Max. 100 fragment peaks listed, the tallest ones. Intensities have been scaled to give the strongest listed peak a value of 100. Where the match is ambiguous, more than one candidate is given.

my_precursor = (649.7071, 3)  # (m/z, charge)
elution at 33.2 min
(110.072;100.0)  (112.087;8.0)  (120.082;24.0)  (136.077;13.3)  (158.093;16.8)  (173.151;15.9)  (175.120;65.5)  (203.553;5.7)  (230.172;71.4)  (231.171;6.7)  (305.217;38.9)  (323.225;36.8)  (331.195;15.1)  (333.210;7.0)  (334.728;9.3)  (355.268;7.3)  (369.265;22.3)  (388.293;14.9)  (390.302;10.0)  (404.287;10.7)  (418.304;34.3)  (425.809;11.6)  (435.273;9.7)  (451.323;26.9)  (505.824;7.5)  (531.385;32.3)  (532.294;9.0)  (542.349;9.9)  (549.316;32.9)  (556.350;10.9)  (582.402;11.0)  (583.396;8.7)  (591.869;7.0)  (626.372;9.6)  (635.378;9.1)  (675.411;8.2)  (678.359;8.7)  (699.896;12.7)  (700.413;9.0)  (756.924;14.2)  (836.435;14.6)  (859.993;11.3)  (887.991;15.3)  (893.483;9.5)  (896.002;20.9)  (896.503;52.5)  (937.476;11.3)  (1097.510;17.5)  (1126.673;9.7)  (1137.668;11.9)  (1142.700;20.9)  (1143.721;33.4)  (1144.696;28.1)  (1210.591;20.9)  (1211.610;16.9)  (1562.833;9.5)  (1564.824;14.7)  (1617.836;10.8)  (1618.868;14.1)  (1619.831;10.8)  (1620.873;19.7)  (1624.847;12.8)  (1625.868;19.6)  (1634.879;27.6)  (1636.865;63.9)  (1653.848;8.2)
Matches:
1. [TMTpro]-K[TMTpro]IC[Carbamidomethyl]TASENFLR (very strong)
Error: +4.6 ppm | Intensity explained: 30% | Cleavages seen: 9 of 10 | Protein match: Neuronal membrane glycoprotein M6-a (Gpm6a, P35802) | Protein's organism: Mus musculus
Labelled peaks:
- 112.087: imm. R-NH3
- 120.082: imm. F
- 158.093: y1-NH3
- 175.120: y1
- 305.217: cleaved tag
- 369.265: b1++
- 425.809: b2++
- 435.273: y3
- 505.824: b3++
- 532.294: y4-NH3
- 549.316: y4
- 556.350: b4++
- 591.869: b5++
- 626.372: b6-H2O++
- 635.378: b6++
- 678.359: y5
- 699.896: b7++
- 756.924: b8++
- 836.435: y7
- 937.476: y8
- 1097.510: y9
- 1210.591: y10

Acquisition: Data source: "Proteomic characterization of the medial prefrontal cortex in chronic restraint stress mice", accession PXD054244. The sample was obtained from Mus musculus. Experimental condition: material: medial prefrontal cortex. Digestion was done with trypsin. Mass spectrometer used: Orbitrap Fusion Lumos.